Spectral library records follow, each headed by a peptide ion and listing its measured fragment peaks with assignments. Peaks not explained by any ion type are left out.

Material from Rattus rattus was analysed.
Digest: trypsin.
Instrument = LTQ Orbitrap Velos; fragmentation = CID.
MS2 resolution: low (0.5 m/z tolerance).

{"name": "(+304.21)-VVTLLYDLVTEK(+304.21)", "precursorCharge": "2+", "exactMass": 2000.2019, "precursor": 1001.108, "mz": [404.33,405.46,451.39,503.38,504.37,580.45,586.40,604.45,605.43,681.50,689.59,699.56,717.59,718.62,780.65,802.63,830.67,831.68,893.69,894.69,965.76,1008.68,1009.71,1108.71,1109.68,1171.69,1172.83,1221.78,1222.85,1284.78,1285.78,1320.82,1321.81,1379.82,1397.83,1398.83,1403.83,1421.76,1498.89,1499.90,1533.00,1533.95,1550.98,1552.01,1597.93,1598.89], "intensity": [76.1,8.6,46.1,41.7,6.5,13.9,35.9,25.2,6.6,52.4,9.1,33.8,60.7,14.7,19.8,8.6,100.0,29.4,52.8,16.7,6.5,23.3,7.8,69.2,27.7,70.6,25.2,42.8,18.2,52.3,29.7,55.8,27.5,6.1,25.9,10.8,11.5,7.7,47.0,25.6,12.0,9.9,8.3,6.1,60.3,39.5], "annotation": ["b1","b1 isotope","y1","b2","b2 isotope","y2","b3-H2O or y7 2+","b3","b3 isotope","y3","a4","b4-H2O or y9 2+","b4","b4 isotope","y4","a5","b5","b5 isotope","y5","y5 isotope","a6","y6","y6 isotope","b7","b7 isotope","y7","y7 isotope","b8","b8 isotope","y8","y8 isotope","b9","b9 isotope","y9-H2O","y9","y9 isotope","b10-H2O","b10","y10","y10 isotope","b11-H2O","b11-H2O isotope","b11","b11 isotope","y11","y11 isotope"]}
Assignment confidence: very high

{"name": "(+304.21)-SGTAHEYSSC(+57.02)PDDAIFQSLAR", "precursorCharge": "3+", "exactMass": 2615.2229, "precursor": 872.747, "mz": [379.88,444.38,446.37,525.90,550.35,569.48,574.40,621.44,684.03,692.76,697.15,721.48,722.47,758.51,759.43,799.13,834.57,835.58,887.55,892.12,905.61,906.60,948.74,1020.65,1021.64,1050.59,1086.39,1135.67,1206.58,1232.65,1233.63,1384.54,1392.65,1393.63,1479.64,1480.63,1566.66,1567.68], "intensity": [14.7,45.4,10.0,37.6,10.6,21.6,13.0,37.5,45.4,9.7,8.4,59.6,23.9,27.0,8.5,14.4,28.2,12.5,20.0,34.0,31.8,15.4,17.7,24.2,13.9,14.5,8.3,7.5,7.2,100.0,67.0,7.2,10.9,7.8,9.6,8.1,10.5,7.7], "annotation": ["b5 2+","b6 2+","y4","b7 2+","b3","b8 2+","y5","b4","b10-H2O 2+ or y18-H2O 3+","b10 2+","y12 2+","y6","y6 isotope","b5","b5 isotope","b12 2+","y7","y7 isotope","b6","b14 2+","y8","y8 isotope","b15 2+","y9","y9 isotope","b7","b17 2+","y10","b9-H2O","y11","y11 isotope","b10","y12","y12 isotope","y13","y13 isotope","y14","y14 isotope"]}
Assignment confidence: very high

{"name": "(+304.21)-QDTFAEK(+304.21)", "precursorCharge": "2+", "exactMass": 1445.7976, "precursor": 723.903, "mz": [433.34,451.40,548.20,549.29,651.47,796.51,867.52,899.59,900.60,996.60,1014.66,1015.57], "intensity": [38.9,60.3,100.0,44.3,43.7,29.3,23.2,83.6,26.2,41.7,53.8,34.2], "annotation": ["b1","y1","b2","b2 isotope","y3","b4","b5","y5","y5 isotope","b6","y6","y6 isotope"]}
Assignment confidence: high

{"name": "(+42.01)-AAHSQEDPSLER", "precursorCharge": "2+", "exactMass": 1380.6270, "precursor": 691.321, "mz": [294.20,322.24,409.28,504.27,519.22,537.21,583.35,590.45,599.45,601.37,602.35,634.95,666.27,716.42,717.38,763.39,781.38,782.41,845.53,846.60,973.61,974.52,1042.64,1060.56,1061.68,1078.54,1207.51], "intensity": [4.1,8.2,6.9,5.6,4.1,4.5,3.7,12.4,12.4,100.0,23.1,7.7,6.7,8.0,2.4,14.8,48.4,13.1,9.1,2.8,10.7,4.1,2.7,24.4,8.8,2.7,2.4], "annotation": ["a3","b3","b4","y4","b5-H2O","b5","y5-H2O","y10-H2O 2+","y10 2+","y5","y5 isotope","y11 2+","b6","y6","y6 isotope","b7-H2O","b7","b7 isotope","y7","y7 isotope","y8","y8 isotope","y9-H2O","y9","y9 isotope","b10","b11"]}
Assignment confidence: very high

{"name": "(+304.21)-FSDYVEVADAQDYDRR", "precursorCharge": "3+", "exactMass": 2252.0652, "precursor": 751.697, "mz": [305.36,313.39,331.35,452.40,462.45,604.74,609.40,636.53,654.45,655.45,707.51,800.67,817.54,901.82,916.57,917.55,923.44,1038.38,1045.65,1046.72,1092.57,1144.67,1145.66,1330.69,1331.68,1644.81], "intensity": [46.2,24.6,46.1,36.5,100.0,29.2,19.0,17.9,83.1,24.4,20.5,87.6,51.8,62.3,43.0,19.3,41.1,18.1,91.0,56.7,22.3,26.9,17.7,52.8,33.0,21.1], "annotation": ["y4 2+","y2-H2O","y2","b1","y7 2+","y10 2+","y4","b3-H2O","b3","b3 isotope","y5-NH3","y13 2+","b4","y15 2+","b5","b5 isotope","y7","y8","b6","b6 isotope","y9-NH3","b7","b7 isotope","b9","b9 isotope","b12"]}
Assignment confidence: very high